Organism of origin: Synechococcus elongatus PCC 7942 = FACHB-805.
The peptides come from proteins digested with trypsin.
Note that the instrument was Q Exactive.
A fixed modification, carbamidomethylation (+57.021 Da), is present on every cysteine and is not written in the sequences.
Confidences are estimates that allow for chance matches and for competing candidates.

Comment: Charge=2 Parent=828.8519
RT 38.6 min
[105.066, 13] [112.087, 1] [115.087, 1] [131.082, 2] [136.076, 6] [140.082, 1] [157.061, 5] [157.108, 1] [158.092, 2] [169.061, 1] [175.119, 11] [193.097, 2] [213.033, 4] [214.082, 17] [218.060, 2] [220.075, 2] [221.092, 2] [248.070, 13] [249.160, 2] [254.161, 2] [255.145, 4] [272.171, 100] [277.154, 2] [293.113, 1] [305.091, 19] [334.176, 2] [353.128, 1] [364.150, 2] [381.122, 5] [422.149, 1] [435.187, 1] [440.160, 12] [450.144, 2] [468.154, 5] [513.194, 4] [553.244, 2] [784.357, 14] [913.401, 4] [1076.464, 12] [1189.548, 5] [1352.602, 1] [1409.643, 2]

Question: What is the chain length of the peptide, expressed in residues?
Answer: It has 14 residues.

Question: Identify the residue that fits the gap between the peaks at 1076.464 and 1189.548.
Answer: Taking the difference yields 113.084, in agreement with leucine or isoleucine (L/I), residue mass 113.084.

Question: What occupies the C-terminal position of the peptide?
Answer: Arginine (R)

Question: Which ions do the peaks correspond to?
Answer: 112.087 immonium R-NH3 | 136.076 immonium Y | 157.108 y1-H2O | 158.092 y1-NH3 | 175.119 y1 | 193.097 internal GY-CO | 218.060 internal CG | 220.075 a2 | 221.092 internal GY | 248.070 b2 | 249.160 internal YI-CO | 254.161 y2-H2O | 255.145 y2-NH3 | 272.171 y2 | 277.154 internal YI | 293.113 internal YE | 305.091 b3 | 334.176 internal GYI | 381.122 internal CGY | 440.160 a4 | 450.144 b4-H2O | 468.154 b4 | 513.194 internal PNEGD | 784.357 y7 | 913.401 y8 | 1076.464 y9 | 1189.548 y10 | 1352.602 y11 | 1409.643 y12

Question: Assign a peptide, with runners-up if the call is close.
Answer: SCGYIYEPNEGDPR
Confidence: very high, 99%

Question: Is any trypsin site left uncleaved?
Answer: No missed cleavages.

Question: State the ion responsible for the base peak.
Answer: Ion: y2. m/z: 272.171. Corresponds to the last 2 residues (PR), charge 1+.